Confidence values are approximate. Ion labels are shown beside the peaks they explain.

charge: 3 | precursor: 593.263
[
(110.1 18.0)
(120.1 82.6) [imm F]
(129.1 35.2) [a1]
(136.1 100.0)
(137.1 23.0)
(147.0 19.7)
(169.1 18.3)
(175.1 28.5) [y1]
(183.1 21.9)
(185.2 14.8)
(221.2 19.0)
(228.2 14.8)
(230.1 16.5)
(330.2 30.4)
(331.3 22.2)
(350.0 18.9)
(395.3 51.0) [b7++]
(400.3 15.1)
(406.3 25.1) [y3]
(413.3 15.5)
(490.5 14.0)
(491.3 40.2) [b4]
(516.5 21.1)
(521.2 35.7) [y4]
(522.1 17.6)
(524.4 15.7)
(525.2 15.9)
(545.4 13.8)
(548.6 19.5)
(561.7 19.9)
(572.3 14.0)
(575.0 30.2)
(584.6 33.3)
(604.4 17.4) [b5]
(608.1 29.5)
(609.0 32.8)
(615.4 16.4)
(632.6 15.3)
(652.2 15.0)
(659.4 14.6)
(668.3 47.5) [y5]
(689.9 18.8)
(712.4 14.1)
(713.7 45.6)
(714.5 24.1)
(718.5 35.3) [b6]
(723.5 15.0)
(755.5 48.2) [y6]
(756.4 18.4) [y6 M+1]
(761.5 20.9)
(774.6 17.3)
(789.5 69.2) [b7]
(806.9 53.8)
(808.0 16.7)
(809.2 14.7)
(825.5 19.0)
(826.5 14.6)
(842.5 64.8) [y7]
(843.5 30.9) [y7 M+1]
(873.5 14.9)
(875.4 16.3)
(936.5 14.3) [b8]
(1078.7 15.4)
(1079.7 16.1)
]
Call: RSSC[Carbamidomethyl]LNAFSSFDAC[Carbamidomethyl]R
ID confidence: 99%
Bond coverage: 10 of 14 | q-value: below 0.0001 | Species: Toxoplasma gondii | Precursor neutral mass: 1776.767 Da

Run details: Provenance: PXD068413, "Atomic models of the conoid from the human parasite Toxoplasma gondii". In terms of species, the sample is from Toxoplasma gondii. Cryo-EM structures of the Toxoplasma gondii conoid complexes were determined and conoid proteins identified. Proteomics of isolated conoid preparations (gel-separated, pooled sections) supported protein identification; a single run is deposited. The digestion used trypsin. Instrument used: Orbitrap Eclipse. Fragments were measured at unit resolution, so match them within 0.5 m/z.